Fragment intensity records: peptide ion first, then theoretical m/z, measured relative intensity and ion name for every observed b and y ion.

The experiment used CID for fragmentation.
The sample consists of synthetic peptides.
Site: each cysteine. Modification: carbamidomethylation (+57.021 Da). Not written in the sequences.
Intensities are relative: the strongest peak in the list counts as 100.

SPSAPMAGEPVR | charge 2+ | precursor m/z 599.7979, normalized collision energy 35
    [185.092, 3.0] "b2"
    [272.124, 3.0] "b3"
    [314.674, 2.0] "y6^2"
    [343.161, 13.0] "b4"
    [371.240, 9.0] "y3"
    [428.721, 23.0] "y8^2"
    [440.214, 1.0] "b5"
    [464.239, 4.0] "y9^2"
    [500.283, 3.0] "y4"
    [507.755, 2.0] "y10^2"
    [556.282, 6.0] "y11^2"
    [557.304, 14.0] "y5"
    [571.254, 5.0] "b6"
    [628.341, 7.0] "y6"
    [642.292, 7.0] "b7"
    [699.313, 2.0] "b8"
    [759.382, 5.0] "y7"
    [828.356, 6.0] "b9"
    [856.435, 100.0] "y8"
    [927.472, 6.0] "y9"
    [1014.504, 8.0] "y10"
    [1024.477, 1.0] "b11"

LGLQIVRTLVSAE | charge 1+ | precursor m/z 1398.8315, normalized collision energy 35
    [412.255, 4.3] "b4"
    [525.340, 7.6] "b5"
    [619.330, 1.1] "y6"
    [624.408, 8.7] "b6"
    [775.431, 10.9] "y7"
    [780.509, 37.0] "b7"
    [874.499, 12.0] "y8"
    [881.557, 16.3] "b8"
    [987.583, 15.2] "y9"
    [994.641, 18.5] "b9"
    [1093.709, 29.3] "b10"
    [1115.642, 7.6] "y10"
    [1180.741, 29.3] "b11"
    [1228.726, 27.2] "y11"
    [1251.778, 100.0] "b12"
    [1285.747, 10.9] "y12"

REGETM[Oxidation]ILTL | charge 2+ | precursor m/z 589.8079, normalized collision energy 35
    [233.150, 16.0] "y2"
    [343.172, 2.0] "b3"
    [346.234, 4.0] "y3"
    [360.653, 2.0] "b6^2"
    [417.195, 4.0] "b7^2"
    [459.318, 9.0] "y4"
    [472.215, 2.0] "b4"
    [473.737, 18.0] "b8^2"
    [524.261, 100.0] "b9^2"
    [573.263, 3.0] "b5"
    [707.401, 1.0] "y6"
    [720.298, 3.0] "b6"
    [833.382, 12.0] "b7"
    [946.466, 39.0] "b8"
    [1047.514, 3.0] "b9"

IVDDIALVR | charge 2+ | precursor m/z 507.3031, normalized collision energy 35
    [175.119, 3.0] "y1"
    [213.160, 19.0] "b2"
    [274.187, 7.0] "y2"
    [328.187, 5.0] "b3"
    [387.271, 13.0] "y3"
    [443.214, 7.0] "b4"
    [450.761, 6.0] "y8^2"
    [458.309, 25.0] "y4"
    [556.298, 13.0] "b5"
    [571.393, 7.0] "y5"
    [627.335, 8.0] "b6"
    [686.420, 9.0] "y6"
    [740.419, 6.0] "b7"
    [801.446, 100.0] "y7"
    [839.487, 6.0] "b8"
    [900.515, 6.0] "y8"